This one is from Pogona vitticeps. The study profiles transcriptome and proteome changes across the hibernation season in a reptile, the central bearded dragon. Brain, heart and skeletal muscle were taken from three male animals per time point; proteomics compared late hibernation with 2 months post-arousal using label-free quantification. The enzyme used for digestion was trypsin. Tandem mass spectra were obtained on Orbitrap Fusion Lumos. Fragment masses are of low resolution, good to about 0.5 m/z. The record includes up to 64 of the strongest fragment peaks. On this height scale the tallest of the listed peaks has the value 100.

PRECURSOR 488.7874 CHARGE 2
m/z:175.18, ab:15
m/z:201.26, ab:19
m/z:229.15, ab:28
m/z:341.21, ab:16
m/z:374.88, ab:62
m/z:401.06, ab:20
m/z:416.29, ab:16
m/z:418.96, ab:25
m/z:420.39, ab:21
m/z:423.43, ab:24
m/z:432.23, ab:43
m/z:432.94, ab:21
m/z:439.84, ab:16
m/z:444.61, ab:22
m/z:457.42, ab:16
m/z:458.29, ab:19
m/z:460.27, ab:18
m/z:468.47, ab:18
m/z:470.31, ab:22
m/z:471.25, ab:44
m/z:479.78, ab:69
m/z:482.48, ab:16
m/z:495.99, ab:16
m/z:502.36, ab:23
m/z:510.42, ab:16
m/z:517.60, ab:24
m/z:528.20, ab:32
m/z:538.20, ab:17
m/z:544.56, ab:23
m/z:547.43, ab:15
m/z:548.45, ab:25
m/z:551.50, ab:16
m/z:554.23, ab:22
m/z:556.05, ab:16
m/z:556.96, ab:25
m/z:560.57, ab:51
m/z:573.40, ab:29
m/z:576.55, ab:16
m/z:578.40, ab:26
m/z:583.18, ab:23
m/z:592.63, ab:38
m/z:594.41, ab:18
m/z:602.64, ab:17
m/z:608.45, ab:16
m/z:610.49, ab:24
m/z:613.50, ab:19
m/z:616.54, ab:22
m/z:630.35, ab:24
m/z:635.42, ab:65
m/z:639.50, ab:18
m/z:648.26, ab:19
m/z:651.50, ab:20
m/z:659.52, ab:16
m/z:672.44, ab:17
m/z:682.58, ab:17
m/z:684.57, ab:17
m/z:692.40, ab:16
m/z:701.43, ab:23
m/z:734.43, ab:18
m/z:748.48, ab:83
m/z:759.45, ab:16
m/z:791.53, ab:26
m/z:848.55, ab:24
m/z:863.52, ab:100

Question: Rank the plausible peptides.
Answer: IDLSKVSSK
ID confidence: almost certain, 99%

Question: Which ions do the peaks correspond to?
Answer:
mz,ion
229.15,b2
374.88,y7^2
420.39,y4
432.23,y8^2
479.78,precursor-18^2
548.45,y5
635.42,y6
748.48,y7
863.52,y8